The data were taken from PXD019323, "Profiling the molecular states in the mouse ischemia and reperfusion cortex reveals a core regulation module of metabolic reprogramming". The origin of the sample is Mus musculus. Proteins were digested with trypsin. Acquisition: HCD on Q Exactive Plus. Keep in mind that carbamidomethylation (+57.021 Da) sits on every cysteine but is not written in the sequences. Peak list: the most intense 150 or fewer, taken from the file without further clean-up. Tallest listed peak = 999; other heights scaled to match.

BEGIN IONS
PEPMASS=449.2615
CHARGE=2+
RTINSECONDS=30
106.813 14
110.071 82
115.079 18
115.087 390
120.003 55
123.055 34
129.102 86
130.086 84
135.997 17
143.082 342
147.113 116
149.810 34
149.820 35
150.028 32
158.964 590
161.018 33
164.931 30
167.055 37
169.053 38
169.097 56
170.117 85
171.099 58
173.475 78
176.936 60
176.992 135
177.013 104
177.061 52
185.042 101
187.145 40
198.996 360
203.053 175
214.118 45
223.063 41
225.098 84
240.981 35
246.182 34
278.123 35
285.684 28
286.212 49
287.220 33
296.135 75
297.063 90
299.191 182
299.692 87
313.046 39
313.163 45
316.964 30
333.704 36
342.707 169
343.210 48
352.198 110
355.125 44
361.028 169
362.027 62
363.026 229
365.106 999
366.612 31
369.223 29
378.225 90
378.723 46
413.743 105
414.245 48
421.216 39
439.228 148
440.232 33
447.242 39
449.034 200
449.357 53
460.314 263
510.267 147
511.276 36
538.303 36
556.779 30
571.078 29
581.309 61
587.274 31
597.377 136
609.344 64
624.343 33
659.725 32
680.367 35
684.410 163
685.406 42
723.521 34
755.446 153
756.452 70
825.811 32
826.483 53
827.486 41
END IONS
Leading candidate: AAASHK(hib)VK, probable, 90%
Formula: C39H68N12O12
Calculated mass: 896.5080 Da
Error: +0.5 ppm
Matched intensity: 37%
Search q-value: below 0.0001
Taxon: Mus musculus
What each peak is: 115.087 (a2), 143.082 (b2), 460.314 (y3), 299.191 (y4^2), 342.707 (y5^2), 684.410 (y5), 755.446 (y6), 510.267 (int(ASHK(hib))), 597.377 (y4), 147.113 (y1), 413.743 (y7^2), 378.225 (y6^2), 299.692 (y4^2 iso1), 129.102 (y1-H2O), 130.086 (y1-NH3), 110.071 (imm(H)), 296.135 (int(ASH)), 756.452 (y6 iso1), 826.483 (y7), 414.245 (y7^2 iso1), 343.210 (y5^2 iso1), 378.723 (y6^2 iso1), 214.118 (b3), 827.486 (y7 iso1), 333.704 (y5-H2O^2), 538.303 (int(SHK(hib)V)), 246.182 (y2), 369.223 (y6-H2O^2)